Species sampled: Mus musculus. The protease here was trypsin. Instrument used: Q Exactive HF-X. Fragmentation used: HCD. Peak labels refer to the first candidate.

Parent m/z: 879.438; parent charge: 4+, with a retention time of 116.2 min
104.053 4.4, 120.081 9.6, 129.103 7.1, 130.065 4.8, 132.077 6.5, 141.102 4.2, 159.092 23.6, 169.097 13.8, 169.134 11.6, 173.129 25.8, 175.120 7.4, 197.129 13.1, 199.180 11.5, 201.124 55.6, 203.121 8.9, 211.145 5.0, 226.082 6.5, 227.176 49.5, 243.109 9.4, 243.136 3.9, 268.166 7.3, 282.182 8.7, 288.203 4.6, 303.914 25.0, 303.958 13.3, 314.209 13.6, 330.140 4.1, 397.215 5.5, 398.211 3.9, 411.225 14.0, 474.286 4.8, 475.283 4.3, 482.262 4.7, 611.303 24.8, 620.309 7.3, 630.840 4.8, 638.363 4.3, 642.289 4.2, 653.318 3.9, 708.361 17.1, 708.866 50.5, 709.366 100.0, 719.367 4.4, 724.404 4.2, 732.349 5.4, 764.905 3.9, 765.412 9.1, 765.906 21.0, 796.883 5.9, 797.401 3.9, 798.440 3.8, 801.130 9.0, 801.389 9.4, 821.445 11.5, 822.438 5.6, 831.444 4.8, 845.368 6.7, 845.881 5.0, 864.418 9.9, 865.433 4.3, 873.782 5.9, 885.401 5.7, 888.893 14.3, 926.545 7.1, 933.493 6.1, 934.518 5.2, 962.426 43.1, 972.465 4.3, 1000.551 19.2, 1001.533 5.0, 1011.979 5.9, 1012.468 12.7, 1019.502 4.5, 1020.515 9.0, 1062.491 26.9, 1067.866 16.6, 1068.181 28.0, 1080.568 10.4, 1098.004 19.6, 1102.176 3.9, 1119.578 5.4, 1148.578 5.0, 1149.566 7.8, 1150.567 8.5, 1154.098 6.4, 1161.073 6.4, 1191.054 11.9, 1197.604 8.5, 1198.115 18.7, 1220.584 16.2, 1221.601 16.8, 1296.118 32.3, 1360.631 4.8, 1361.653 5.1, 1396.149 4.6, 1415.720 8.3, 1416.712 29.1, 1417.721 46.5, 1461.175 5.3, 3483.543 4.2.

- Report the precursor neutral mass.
  3513.723 Da. Working: subtract the proton mass 1.00728 from the m/z, then multiply by 4.

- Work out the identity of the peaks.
  - 175.120: y1
- 653.318: y5
- 885.401: y7
- 845.368: y14++
- 888.893: y15++
- 962.426: y16++
- 1011.979: y17++
- 1062.491: y18++
- 1098.004: y19++
- 732.349: y19+++
- 1191.054: y20++
- 1296.118: y22++
- 864.418: y22+++
- 1360.631: y23++
- 1396.149: y24++
- 201.124: b2
- 314.209: b3
- 173.129: a2
- 282.182: int LPA
- 411.225: int PALE
- 482.262: int PALEA
- 611.303: int PALEAE
- 104.053: Imm-M
- 120.081: Imm-F
- 159.092: Imm-W

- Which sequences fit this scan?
  SLLPALEAEPLWATVFSSQSHHEVTMSYPMR, high

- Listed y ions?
  y1, y5, y7, y14, y15, y16, y17, y18, y19, y20, y22, y23 and y24.

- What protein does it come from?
  N-sulfoglucosamine sulfohydrolase (Sgsh, Q9JHK6), residues 347 to 377.